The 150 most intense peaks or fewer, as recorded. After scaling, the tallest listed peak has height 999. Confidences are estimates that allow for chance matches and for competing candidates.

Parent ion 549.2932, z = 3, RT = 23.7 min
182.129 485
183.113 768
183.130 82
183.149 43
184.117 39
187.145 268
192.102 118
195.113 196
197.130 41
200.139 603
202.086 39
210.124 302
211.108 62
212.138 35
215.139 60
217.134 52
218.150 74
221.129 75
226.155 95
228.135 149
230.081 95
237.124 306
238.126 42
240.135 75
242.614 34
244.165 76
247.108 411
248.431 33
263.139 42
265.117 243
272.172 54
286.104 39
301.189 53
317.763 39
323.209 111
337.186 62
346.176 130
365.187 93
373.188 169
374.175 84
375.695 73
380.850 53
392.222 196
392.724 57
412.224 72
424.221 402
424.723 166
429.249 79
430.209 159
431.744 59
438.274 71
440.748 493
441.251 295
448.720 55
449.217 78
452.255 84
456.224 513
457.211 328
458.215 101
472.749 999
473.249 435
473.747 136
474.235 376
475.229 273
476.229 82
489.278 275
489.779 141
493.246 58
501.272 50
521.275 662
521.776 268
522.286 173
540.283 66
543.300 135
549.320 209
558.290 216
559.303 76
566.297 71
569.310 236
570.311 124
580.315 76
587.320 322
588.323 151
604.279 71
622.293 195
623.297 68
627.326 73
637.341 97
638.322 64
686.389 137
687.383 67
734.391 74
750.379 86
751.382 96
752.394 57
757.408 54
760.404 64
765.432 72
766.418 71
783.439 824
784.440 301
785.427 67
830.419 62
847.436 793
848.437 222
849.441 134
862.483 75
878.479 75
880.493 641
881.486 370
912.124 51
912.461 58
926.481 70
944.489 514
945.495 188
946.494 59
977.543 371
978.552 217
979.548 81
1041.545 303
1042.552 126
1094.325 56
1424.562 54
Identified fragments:
  200.139 a2
  210.124 b2-H2O
  211.108 b2-NH3
  218.150 y2
  228.135 b2
  301.189 y3-CH4SO
  323.209 PPK internal
  365.187 y3
  373.188 b3-H2O
  374.175 b3-NH3
  375.695 y6++
  392.222 y7-CH4SO++
  392.724 y7-CH4SO++ isotope
  424.221 y7++
  424.723 y7++ isotope
  429.249 y4-CH4SO
  440.748 y8-CH4SO++
  441.251 y8-CH4SO++ isotope
  452.255 PPKE internal
  472.749 y8++
  473.249 y8++ isotope
  473.747 y8++ 2nd isotope
  474.235 b4-H2O
  489.278 y9-CH4SO++
  489.779 y9-CH4SO++ isotope
  493.246 y4
  521.275 y9++
  521.776 y9++ isotope
  558.290 y5-CH4SO
  580.315 PPKEQ internal
  587.320 b5-H2O
  588.323 b5-H2O isotope
  604.279 y5-H2O
  622.293 y5
  623.297 y5 isotope
  686.389 y6-CH4SO
  750.379 y6
  783.439 y7-CH4SO
  784.440 y7-CH4SO isotope
  847.436 y7
  848.437 y7 isotope
  849.441 y7 2nd isotope
  878.479 b8-H2O
  880.493 y8-CH4SO
  926.481 y8-H2O
  944.489 y8
  945.495 y8 isotope
  946.494 y8 2nd isotope
  977.543 y9-CH4SO
  978.552 y9-CH4SO isotope
  979.548 y9-CH4SO 2nd isotope
  1041.545 y9
  1042.552 y9 isotope
Ranked matches:
* QVYTIPPPKEQM[+15.9949]AK: confident, 99%
PTMs: oxidation on M12
Theoretical neutral mass: 1644.8545 Da
Bond coverage: 9 of 13
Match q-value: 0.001
Precursor neutral mass: 1644.858 Da
Specificity: one end was not made by the enzyme

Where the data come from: Digestion enzyme: trypsin. The fragmentation method was HCD, and the measurements were made on Q Exactive.